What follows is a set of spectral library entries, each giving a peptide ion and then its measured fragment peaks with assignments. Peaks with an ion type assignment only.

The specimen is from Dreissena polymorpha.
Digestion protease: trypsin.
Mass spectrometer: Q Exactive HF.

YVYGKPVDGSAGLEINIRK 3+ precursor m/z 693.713
1468.818 262 [y14]
1371.758 45 [y13]
1272.681 158 [y12]
1194.593 48 [b12]
1157.653 166 [y11]
1013.600 58 [y9]
942.573 349 [y8]
909.000 156 [y17 2+]
885.547 69 [y7]
772.468 393 [y6]
735.413 332 [y14 2+ 13C]
734.914 272 [y14 2+]
643.425 257 [y5]
530.342 240 [y4]
471.790 58 [y8 2+]
386.741 41 [y6 2+]
377.733 37 [y6-H2O 2+]
349.187 154 [internal YGK]
312.155 64 [internal PVD]
263.139 379 [b2]
245.128 40 [b2-H2O]
235.144 999 [a2]
147.113 162 [y1]
Estimated probability: 99%

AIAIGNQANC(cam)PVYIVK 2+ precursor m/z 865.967
1362.683 457 [y12]
1345.663 50 [y12-NH3]
1305.662 71 [y11]
1191.616 119 [y10]
1174.602 56 [y10-NH3]
1063.561 429 [y9]
992.525 298 [y8]
878.483 184 [y7]
718.450 488 [y6]
522.329 242 [y4]
473.273 61 [internal PVYI]
376.223 59 [internal VYI]
360.193 119 [internal PVY]
359.265 246 [y3]
341.255 40 [y3-H2O]
300.131 47 [internal GNQ]
277.155 633 [internal YI]
256.165 997 [b3]
249.160 985 [internal YI-CO]
246.181 318 [y2]
243.109 72 [internal NQ]
242.150 110 [internal AIG]
228.172 114 [a3]
213.161 38 [internal IV]
185.166 51 [internal IV-CO]
185.129 999 [b2]
157.134 686 [a2]
147.113 398 [y1]
136.076 856 [imm(Y)]
130.087 200 [y1-NH3]
129.102 494 [y1-H2O]
Estimated probability: 99%

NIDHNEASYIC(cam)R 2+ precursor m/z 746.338
1264.539 157 [y10]
1149.514 146 [y9]
1012.452 441 [y8]
995.435 56 [y8-NH3]
898.410 254 [y7]
769.368 202 [y6]
737.824 42 [p-NH3 2+]
698.331 60 [y5]
632.771 38 [y10 2+]
611.292 37 [y4]
575.259 105 [y9 2+]
480.222 35 [b4]
253.093 135 [internal DH]
252.109 51 [internal HN]
229.117 35 [internal ID]
228.135 44 [b2]
225.098 67 [internal DH-CO]
200.139 286 [a2]
175.119 173 [y1]
136.076 64 [imm(Y)]
110.072 999 [imm(H)]
Estimated probability: 99%